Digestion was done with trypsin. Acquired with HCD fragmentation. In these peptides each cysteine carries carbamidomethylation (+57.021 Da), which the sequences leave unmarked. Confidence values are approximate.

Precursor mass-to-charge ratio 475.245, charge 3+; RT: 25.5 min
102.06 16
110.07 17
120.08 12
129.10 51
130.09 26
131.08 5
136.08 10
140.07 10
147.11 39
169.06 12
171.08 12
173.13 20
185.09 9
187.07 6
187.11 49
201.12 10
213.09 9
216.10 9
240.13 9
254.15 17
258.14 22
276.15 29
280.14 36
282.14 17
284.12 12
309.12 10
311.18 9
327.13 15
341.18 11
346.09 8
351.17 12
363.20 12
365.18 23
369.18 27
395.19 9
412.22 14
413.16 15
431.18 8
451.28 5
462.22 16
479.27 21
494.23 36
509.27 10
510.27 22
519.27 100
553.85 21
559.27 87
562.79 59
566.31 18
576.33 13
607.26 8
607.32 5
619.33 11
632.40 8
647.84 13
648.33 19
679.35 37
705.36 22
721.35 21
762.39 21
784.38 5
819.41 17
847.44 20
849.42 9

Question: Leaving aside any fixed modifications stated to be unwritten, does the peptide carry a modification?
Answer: No, none to report.

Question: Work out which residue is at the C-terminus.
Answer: Lysine, symbol K.

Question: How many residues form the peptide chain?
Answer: Residue count: 14.

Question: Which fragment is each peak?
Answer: y1 = 147.11 | y2 = 276.15 | y4 = 462.22 | y5 = 559.27 | y5++ = 280.14 | y8 = 784.38 | y10++ = 519.27 | y11++ = 562.79 | y12++ = 619.33 | y13++ = 647.84 | b2 = 187.07 | b11++ = 510.27 | y1-H2O = 129.10 | y1-NH3 = 130.09 | y2-H2O = 258.14 | b2-H2O = 169.06 | b3-H2O = 282.14 | b4-H2O = 369.18 | b7-H2O = 679.35 | b9-H2O = 847.44 | a1 = 102.06 | int. LS-CO = 173.13 | int. SP = 185.09 | int. LS = 201.12 | int. PGE = 284.12 | int. PRG = 311.18 | int. PGEE = 413.16 | int. PRGPA = 479.27

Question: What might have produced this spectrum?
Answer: EGLSPRGPAPGEEK (99%)

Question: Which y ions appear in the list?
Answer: y1, y2, y4, y5, y8, y10, y11, y12 and y13.

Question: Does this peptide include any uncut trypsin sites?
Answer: 1, located after R6.

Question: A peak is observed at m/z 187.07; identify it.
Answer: At m/z 187.07: b2, corresponding to the first 2 residues (EG), charge 1+.

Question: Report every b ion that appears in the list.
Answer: b2 and b11.